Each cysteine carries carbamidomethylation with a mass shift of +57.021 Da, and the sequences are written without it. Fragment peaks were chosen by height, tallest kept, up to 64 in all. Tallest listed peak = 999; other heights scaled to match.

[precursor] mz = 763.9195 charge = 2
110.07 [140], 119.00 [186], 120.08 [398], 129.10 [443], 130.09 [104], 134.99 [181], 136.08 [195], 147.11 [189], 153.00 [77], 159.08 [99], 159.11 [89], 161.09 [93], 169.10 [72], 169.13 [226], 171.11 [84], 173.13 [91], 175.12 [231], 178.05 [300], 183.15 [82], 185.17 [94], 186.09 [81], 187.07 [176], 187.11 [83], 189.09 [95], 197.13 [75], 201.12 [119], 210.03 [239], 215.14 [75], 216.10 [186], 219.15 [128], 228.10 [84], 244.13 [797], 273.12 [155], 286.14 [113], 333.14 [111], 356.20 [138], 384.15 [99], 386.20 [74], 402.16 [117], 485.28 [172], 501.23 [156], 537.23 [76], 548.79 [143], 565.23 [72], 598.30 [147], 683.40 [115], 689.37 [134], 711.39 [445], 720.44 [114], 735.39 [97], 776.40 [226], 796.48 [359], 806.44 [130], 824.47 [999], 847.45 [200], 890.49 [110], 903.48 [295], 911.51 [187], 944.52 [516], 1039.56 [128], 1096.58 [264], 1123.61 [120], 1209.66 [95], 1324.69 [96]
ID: RQAAGNLISQGIDAL (secure, 99%)
Elemental formula: C64H111N21O22
Calculated mass: 1525.8213 Da
Backbone bonds with an ion: 9 of 14
From protein: ATP-dependent 6-phosphofructokinase subunit alpha (PFK1, P16861)
Position in protein: 289-303
Cleavage: one end was not made by the enzyme
Explained peaks: internal-SQG (273.12) | internal-GID (286.14) | b3 (356.20) | internal-ISQG (386.20) | b11 2+ (548.79) | b6 (598.30) | a7 (683.40) | b14-H2O 2+ (689.37) | b7 (711.39) | a8 (796.48) | b8 (824.47) | b9 (911.51) | b10 (1039.56) | b11 (1096.58) | b12 (1209.66) | b13 (1324.69)

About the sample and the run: The study's record names Chlamydomonas reinhardtii and Saccharomyces cerevisiae. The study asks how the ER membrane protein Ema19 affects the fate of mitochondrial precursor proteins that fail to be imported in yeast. Recorded for this sample: material: cell lysate; medium: full medium with 2% glucose; extract: GFP-Trap co-immunoprecipitation, on-bead tryptic digest. For digestion, trypsin was used. Measurements were performed with Q Exactive HF as the instrument. The software merged each recognised isotope cluster into one peak at charge 1.